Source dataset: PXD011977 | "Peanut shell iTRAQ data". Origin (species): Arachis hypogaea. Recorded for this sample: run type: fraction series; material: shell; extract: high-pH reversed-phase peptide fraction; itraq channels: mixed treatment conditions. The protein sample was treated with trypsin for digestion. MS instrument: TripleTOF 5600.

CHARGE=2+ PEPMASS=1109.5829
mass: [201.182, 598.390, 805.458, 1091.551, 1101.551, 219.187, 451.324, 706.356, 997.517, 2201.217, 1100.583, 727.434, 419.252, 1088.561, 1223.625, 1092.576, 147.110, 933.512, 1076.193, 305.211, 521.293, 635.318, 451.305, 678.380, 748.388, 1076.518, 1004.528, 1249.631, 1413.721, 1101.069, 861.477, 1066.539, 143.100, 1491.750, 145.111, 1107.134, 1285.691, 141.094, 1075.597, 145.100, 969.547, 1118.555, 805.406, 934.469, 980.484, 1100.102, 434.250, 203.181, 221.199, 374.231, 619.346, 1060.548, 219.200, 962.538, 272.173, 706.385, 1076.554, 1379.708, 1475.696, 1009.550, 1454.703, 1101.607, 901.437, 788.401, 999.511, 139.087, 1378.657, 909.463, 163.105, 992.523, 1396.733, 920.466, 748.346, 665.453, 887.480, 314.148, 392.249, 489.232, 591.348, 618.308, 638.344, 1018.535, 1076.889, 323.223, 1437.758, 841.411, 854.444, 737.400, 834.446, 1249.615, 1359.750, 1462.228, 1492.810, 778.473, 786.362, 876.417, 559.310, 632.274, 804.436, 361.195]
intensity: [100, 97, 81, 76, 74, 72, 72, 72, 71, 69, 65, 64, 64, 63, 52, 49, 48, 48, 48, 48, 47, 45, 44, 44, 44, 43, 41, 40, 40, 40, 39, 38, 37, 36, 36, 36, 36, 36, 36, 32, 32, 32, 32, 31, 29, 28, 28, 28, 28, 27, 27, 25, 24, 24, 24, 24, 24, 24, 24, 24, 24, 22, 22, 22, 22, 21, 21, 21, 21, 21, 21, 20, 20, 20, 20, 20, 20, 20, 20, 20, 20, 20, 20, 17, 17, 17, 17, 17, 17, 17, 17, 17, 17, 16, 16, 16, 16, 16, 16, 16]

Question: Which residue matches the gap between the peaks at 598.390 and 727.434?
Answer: The spacing comes out at 129.044. That corresponds to glutamate (E), residue mass 129.043.

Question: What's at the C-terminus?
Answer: Lysine (K).

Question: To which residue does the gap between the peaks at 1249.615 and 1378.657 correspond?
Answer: Gap 129.042: glutamate (E), residue mass 129.043.

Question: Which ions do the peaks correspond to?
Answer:
- 451.324: y1
- 598.390: y2
- 727.434: y3
- 969.547: y5
- 1100.583: y6
- 1285.691: y8
- 1413.721: y9
- 392.249: b1
- 521.293: b2
- 635.318: b3
- 706.356: b4
- 933.512: b6
- 1004.528: b7
- 1118.555: b8
- 1249.615: b9
- 1378.657: b10
- 1491.750: b11
- 1396.733: y9-NH3
- 748.388: y10-NH3++
- 618.308: b3-NH3
- 788.401: b5-NH3
- 1101.551: b8-NH3
- 1101.069: precursor-NH3++
- 314.148: int(QAN)
- 305.211: cleaved tag

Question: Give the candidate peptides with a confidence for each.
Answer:
- [+304.2054]-SENAVQANMELEFK[+304.2054] - 99%

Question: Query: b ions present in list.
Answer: b1, b2, b3, b4, b6, b7, b8, b9, b10 and b11.

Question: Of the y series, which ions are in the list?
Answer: y1, y2, y3, y5, y6, y8 and y9.

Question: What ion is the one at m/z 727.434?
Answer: m/z 727.434 is labelled y3, which refers to the last 3 residues (EFK), charge 1+.